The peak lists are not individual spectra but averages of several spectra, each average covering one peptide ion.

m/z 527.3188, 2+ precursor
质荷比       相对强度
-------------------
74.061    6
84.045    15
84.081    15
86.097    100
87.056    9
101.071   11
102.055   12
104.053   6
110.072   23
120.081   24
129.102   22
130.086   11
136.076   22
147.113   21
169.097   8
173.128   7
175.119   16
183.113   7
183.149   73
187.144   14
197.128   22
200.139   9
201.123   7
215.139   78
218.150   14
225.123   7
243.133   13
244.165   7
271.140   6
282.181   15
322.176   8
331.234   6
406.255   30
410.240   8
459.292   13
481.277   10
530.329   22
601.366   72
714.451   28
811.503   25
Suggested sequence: ELPLAAGALAK (confidence 0.99)
Formula: C48H84N12O14
Share of listed intensity explained: 69%
Bond coverage: 8 of 10
Fragment assignments:
147.113	y1
218.150	y2
331.234	y3
459.292	y5
530.329	y6
601.366	y7
714.451	y8
811.503	y9
406.255	y9++
243.133	b2
129.102	y1-H2O
130.086	y1-NH3
200.139	y2-H2O
201.123	y2-NH3
225.123	b2-H2O
322.176	b3-H2O
102.055	a1
215.139	a2
271.140	AAGA internal
282.181	PLA internal
410.240	PLAAG internal
481.277	PLAAGA internal
84.045	imm(E-H2O)
84.081	imm(K-NH3)
86.097	imm(L/I)

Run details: The sample was obtained from Escherichia coli. Fragmentation: HCD.